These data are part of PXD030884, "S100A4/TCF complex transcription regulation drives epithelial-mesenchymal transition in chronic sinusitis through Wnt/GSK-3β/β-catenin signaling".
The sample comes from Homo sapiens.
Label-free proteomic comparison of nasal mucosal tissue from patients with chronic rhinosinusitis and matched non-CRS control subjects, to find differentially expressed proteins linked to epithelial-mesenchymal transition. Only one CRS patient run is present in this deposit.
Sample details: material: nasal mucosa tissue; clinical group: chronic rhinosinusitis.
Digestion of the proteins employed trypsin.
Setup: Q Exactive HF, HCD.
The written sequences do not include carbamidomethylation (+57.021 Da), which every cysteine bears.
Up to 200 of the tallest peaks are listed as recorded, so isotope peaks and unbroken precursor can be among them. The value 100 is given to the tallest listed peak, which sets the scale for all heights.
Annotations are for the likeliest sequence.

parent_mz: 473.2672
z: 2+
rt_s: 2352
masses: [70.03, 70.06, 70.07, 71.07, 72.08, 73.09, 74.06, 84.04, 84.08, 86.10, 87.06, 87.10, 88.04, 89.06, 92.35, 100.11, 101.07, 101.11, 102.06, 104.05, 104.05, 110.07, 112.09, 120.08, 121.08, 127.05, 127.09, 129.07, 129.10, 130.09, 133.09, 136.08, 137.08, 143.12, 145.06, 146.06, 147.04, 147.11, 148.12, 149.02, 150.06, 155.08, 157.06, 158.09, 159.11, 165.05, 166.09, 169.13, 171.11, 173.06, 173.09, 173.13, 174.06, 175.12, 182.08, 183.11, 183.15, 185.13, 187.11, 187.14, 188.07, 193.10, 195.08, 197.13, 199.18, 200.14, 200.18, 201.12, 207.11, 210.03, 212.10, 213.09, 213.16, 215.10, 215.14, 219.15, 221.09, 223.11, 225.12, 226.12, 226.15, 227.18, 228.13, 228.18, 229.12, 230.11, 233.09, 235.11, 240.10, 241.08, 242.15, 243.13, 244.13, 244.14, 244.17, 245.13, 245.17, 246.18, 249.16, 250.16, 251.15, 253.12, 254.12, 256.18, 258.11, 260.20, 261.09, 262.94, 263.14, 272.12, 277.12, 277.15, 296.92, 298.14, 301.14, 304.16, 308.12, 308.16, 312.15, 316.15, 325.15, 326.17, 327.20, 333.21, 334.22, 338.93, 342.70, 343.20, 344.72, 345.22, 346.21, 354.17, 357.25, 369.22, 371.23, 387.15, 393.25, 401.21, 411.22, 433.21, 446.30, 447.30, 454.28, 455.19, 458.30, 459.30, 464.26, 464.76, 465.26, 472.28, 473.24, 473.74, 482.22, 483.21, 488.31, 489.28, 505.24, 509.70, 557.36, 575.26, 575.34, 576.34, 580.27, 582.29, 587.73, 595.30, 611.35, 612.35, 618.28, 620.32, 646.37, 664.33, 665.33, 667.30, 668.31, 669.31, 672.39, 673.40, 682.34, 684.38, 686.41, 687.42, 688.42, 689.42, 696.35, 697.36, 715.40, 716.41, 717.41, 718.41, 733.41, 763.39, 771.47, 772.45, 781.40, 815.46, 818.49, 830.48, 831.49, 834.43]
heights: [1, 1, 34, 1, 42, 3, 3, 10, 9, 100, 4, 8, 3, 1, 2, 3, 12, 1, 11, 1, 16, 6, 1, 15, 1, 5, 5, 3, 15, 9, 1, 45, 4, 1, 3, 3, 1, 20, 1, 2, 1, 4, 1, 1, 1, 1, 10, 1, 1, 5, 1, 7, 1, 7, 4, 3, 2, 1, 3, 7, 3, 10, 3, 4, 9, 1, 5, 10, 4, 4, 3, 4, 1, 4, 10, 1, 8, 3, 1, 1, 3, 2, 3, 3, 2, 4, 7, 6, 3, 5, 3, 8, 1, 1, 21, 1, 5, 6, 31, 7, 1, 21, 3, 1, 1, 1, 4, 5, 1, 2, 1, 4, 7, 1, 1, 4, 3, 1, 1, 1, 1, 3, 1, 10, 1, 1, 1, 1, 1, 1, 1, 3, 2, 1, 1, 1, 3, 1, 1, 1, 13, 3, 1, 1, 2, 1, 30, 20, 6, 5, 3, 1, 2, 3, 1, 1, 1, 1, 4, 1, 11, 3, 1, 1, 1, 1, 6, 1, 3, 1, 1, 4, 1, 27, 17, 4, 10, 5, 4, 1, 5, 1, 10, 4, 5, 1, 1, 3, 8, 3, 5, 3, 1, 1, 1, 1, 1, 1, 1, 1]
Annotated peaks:
m/z 86.10: imm(L/I)
m/z 72.08: imm(V)
m/z 464.26: parent-H2O^2
m/z 147.11: y1
m/z 464.76: parent-H2O^2 isotope
m/z 129.10: y1-H2O
m/z 446.30: y4
m/z 101.07: a1
m/z 575.34: y5
m/z 102.06: imm(E)
m/z 688.42: y6
m/z 84.04: imm(E-H2O)
m/z 215.14: y4-NH3^2
m/z 333.21: y3
m/z 84.08: imm(K-NH3)
m/z 130.09: y1-NH3
m/z 87.10: imm(L/I) isotope
m/z 246.18: y2
m/z 465.26: parent-H2O^2 2nd isotope
m/z 241.08: b2-NH3
m/z 230.11: a2
m/z 689.42: y6 isotope
m/z 682.34: b6-H2O
m/z 354.17: b3-NH3
m/z 240.10: b2-H2O
m/z 576.34: y5 isotope
m/z 73.09: imm(V) isotope
m/z 447.30: y4 isotope
m/z 483.21: b4-NH3
m/z 482.22: b4-H2O
m/z 344.72: y6^2
m/z 101.11: imm(K)
m/z 258.11: b2
m/z 334.22: y3 isotope
m/z 148.12: y1 isotope
m/z 345.22: y6^2 isotope
Leading candidate: QELELSVK 95%
Modified residues: none
Formula: C41H72N10O15
Matched intensity: 38%
Bond coverage: 6 of 7
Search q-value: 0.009
Protein: UTP--glucose-1-phosphate uridylyltransferase (UGP2, Q16851)
Protein positions: 26-33
Organism: Homo sapiens
Measured neutral mass: 944.520 Da
Order taken from the database: Q1-E2